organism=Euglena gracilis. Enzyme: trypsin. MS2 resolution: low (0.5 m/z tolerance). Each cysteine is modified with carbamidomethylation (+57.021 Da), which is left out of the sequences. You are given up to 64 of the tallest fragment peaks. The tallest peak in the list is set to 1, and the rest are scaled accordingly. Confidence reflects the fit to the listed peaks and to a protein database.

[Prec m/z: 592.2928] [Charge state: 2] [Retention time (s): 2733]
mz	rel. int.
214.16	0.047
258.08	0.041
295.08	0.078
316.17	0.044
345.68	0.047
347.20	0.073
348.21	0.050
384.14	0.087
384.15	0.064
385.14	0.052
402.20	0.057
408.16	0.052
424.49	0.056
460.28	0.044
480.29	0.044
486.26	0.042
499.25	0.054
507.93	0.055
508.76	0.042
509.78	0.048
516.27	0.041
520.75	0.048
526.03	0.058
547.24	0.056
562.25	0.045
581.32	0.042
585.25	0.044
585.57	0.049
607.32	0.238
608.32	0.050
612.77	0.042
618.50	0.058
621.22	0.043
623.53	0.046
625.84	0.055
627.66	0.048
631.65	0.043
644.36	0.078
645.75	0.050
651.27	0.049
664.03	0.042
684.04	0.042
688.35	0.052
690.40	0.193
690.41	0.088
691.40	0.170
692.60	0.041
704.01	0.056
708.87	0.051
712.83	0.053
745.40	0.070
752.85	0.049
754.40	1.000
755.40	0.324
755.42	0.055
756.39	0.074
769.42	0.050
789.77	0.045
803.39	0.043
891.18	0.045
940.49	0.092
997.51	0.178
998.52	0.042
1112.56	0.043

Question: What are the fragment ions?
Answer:
y6	754.40
y6 isotope	755.40
y5	607.32
y8	997.51
y7	940.49
y3	347.20
a4	402.20
y8++	499.25
y5 isotope	608.32
y4	460.28
y9	1112.56
y8 isotope	998.52

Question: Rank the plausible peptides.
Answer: ADGWFM(ox)ISIK
Confidence: very high
Alternative assignments: n/a